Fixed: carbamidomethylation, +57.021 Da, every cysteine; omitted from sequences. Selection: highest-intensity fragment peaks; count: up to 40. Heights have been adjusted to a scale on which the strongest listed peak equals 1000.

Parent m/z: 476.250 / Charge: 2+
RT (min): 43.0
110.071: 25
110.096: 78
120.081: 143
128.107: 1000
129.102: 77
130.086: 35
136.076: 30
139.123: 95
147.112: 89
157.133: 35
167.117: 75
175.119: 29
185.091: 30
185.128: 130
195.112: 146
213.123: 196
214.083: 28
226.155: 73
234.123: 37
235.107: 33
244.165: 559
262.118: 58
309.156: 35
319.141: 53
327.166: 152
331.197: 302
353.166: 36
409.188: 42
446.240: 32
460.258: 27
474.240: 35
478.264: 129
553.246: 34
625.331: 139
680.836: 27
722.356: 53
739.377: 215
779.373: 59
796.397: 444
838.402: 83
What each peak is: 147.112 y1, 244.165 y2, 331.197 y3, 478.264 y4, 625.331 y5, 739.377 y6, 796.397 y7, 213.123 b2, 327.166 b3, 129.102 y1-18, 130.086 y1-17, 226.155 y2-18, 460.258 y4-18, 722.356 y6-17, 779.373 y7-17, 195.112 b2-18, 309.156 b3-18, 128.107 a1, 185.128 a2, 185.091 internal SP, 234.123 internal NF-28, 235.107 internal FS, 262.118 internal NF, 319.141 internal GNF, 409.188 internal NFF, 120.081 F immonium
Proposed peptide: [Acetyl]-LGNFFSPK
Certainty: very high
Could also be: none
Mods: acetylation on the N-terminus | Formula: C46H66N10O12 | Calculated monoisotopic mass: 950.4862 Da | Cleavages seen: 7 of 7 | Protein match: Ras GTPase-activating-like protein IQGAP1 (IQGAP1, P46940) | Precursor neutral mass: 950.485 Da | Order not shown by the fragments: none

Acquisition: Species: Homo sapiens. The enzyme used for digestion was trypsin. Fragmentation by HCD.